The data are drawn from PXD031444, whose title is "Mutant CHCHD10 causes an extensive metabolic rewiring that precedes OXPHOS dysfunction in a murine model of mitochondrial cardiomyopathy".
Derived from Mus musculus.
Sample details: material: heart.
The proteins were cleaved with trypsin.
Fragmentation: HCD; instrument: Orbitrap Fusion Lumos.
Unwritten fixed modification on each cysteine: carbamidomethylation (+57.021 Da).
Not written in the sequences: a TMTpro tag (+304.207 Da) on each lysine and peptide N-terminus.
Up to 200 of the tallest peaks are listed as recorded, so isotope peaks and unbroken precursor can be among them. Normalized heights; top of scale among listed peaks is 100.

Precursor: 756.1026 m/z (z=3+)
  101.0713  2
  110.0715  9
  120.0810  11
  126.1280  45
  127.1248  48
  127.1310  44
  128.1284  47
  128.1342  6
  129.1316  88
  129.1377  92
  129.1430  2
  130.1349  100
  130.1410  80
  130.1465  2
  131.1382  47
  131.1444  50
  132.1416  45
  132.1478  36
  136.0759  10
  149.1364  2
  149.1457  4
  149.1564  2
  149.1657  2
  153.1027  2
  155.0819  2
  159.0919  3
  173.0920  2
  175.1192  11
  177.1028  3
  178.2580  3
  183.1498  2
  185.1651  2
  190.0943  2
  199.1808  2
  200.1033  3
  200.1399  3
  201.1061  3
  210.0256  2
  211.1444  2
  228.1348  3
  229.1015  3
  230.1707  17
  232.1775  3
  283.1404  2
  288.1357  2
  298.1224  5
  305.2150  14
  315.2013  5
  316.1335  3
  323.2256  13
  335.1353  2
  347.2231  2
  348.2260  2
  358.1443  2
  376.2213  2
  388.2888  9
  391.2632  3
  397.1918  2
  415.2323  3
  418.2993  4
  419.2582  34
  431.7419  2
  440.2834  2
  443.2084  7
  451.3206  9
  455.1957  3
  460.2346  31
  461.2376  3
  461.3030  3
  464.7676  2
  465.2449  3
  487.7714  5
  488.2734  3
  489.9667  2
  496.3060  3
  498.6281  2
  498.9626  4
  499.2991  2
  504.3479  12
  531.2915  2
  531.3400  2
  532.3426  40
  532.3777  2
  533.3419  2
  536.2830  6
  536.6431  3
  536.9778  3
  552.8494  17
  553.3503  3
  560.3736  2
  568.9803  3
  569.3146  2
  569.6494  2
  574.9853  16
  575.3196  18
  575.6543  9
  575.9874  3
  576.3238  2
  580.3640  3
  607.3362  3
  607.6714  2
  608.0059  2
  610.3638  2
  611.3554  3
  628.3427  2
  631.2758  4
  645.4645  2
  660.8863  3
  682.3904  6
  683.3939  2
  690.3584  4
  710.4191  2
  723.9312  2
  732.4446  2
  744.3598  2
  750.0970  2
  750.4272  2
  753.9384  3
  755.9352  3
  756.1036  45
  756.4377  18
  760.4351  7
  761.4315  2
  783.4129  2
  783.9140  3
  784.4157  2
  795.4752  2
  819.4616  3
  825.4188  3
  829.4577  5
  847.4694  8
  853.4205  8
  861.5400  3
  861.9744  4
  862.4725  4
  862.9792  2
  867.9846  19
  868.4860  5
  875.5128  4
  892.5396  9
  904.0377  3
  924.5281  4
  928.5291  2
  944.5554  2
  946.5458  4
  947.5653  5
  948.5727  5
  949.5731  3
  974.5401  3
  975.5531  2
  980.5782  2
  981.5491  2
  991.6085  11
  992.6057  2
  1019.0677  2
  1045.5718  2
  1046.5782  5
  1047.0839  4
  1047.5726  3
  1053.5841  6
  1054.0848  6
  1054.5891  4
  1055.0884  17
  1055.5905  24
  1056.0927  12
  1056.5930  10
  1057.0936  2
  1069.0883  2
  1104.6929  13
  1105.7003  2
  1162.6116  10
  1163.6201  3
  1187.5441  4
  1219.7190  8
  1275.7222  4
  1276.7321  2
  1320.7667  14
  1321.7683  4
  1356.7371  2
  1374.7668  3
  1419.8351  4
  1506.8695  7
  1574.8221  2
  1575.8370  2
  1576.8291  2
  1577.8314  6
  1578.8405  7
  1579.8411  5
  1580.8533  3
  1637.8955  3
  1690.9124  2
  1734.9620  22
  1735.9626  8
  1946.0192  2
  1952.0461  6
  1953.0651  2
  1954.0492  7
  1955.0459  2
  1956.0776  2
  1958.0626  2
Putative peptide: NLPMSVTDIVKPGMR - 0.99
Molecular formula: C87[13C]14H174N22[15N]4O27S2
Theoretical neutral mass: 2265.2834 Da
Precursor error: +1.1 ppm
Bonds covered: 12 of 14
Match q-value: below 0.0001
Source protein: DnaJ homolog subfamily B member 4 (Dnajb4, Q9D832)
Residues: 276-290
Measured neutral mass: 2265.286 Da
Residues whose order the peaks leave open: P12-M14
Fragment matches: 175.12 [y1]; 460.23 [y4]; 892.54 [y5]; 991.61 [y6]; 496.31 [y6²⁺]; 1104.69 [y7]; 552.85 [y7²⁺]; 1219.72 [y8]; 610.36 [y8²⁺]; 1320.77 [y9]; 660.89 [y9²⁺]; 1419.84 [y10]; 710.42 [y10²⁺]; 1506.87 [y11]; 753.94 [y11²⁺]; 1637.90 [y12]; 819.46 [y12²⁺]; 1734.96 [y13]; 867.98 [y13²⁺]; 924.53 [y14²⁺]; 419.26 [b1]; 532.34 [b2]; 760.44 [b4]; 847.47 [b5]; 946.55 [b6]; 1162.61 [b8]; 1374.77 [b10]; 904.04 [b11²⁺]; 443.21 [y4-NH3]; 875.51 [y5-NH3]; 829.46 [b5-H2O]; 928.53 [b6-H2O]; 391.26 [a1]; 504.35 [a2]; 732.44 [a4]; 750.10 [precursor-H2O³⁺]; 756.10 [precursor³⁺]; 155.08 [internal PG]; 183.15 [internal LP-CO]; 201.11 [internal PM-CO]; 211.14 [internal LP]; 229.10 [internal PM]; 298.12 [internal PMS-H2O]; 316.13 [internal PMS]; 532.38 [internal VK]; 631.28 [internal PMSVTD]; 645.46 [internal IVK]; 305.22 [cleaved tag]; 126.13 [reporter]; 127.12 [reporter]; 127.13 [reporter]; 128.13 [reporter]; 128.13 [reporter]; 129.13 [reporter]; 129.14 [reporter]; 129.14 [reporter]; 130.13 [reporter]; 130.14 [reporter]; 130.15 [reporter]; 131.14 [reporter]; 131.14 [reporter]; 132.14 [reporter]; 132.15 [reporter]; 461.24 [y4 13C]; 533.34 [b2 13C]; 553.35 [y7²⁺ 13C]; 750.43 [precursor-H2O³⁺ 13C]; 756.44 [precursor³⁺ 13C]; 761.43 [b4 13C]; 868.49 [y13²⁺ 13C]; 992.61 [y6 13C]; 1105.70 [y7 13C]; 1163.62 [b8 13C]; 1321.77 [y9 13C]; 1735.96 [y13 13C]